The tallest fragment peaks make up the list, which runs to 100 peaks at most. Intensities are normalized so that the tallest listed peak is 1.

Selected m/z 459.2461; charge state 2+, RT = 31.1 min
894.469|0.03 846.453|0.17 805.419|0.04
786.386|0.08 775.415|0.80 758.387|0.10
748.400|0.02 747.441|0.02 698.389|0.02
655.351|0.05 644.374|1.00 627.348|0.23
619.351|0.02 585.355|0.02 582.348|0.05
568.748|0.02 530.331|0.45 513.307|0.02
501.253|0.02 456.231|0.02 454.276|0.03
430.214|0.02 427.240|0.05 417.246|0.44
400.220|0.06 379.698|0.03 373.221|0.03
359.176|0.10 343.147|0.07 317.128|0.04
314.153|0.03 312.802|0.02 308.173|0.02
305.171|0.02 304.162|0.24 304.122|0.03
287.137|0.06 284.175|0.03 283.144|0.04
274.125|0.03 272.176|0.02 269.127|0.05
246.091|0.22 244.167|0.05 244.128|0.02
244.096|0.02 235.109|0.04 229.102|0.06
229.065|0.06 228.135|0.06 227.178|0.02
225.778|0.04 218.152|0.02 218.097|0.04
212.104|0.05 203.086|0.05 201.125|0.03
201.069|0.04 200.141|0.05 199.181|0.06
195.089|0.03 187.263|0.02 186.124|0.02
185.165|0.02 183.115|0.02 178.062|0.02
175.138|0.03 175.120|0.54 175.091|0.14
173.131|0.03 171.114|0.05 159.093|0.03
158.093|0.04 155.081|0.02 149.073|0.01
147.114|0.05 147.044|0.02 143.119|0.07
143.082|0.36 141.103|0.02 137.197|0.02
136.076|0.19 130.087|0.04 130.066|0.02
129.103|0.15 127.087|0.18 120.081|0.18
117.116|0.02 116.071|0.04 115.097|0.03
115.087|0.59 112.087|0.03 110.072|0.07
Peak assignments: y1 175.12, y2 304.16, y3 417.25, y4 530.33, y5 644.37, y6 775.42, y7 846.45, b2 143.08, b3 274.13, b5 501.25, y1-NH3 158.09, y2-NH3 287.14, y3-NH3 400.22, y4-NH3 513.31, y5-NH3 627.35, y6-NH3 758.39, y6-NH3++ 379.70, a2 115.09, AM-CO internal 175.09, LL-CO internal 199.18, NL-CO internal 200.14, AM internal 203.09, MN-CO internal 218.10, LL internal 227.18, NL internal 228.14, MN internal 246.09, AMN internal 317.13, MNL internal 359.18, AMNL internal 430.21, immonium R-NH3 112.09
Call: AAMNLLER
Conf.: 99%
Modified residues: none
Formula: C38H68N12O12S
Calculated mass: 916.4800 Da
Mass error: -2.6 ppm
Share of listed intensity explained: 69%
Backbone bonds with an ion: 7 of 7
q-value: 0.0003
Neutral mass: 916.478 Da

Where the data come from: Proteolysis: trypsin. Ions fragmented via HCD.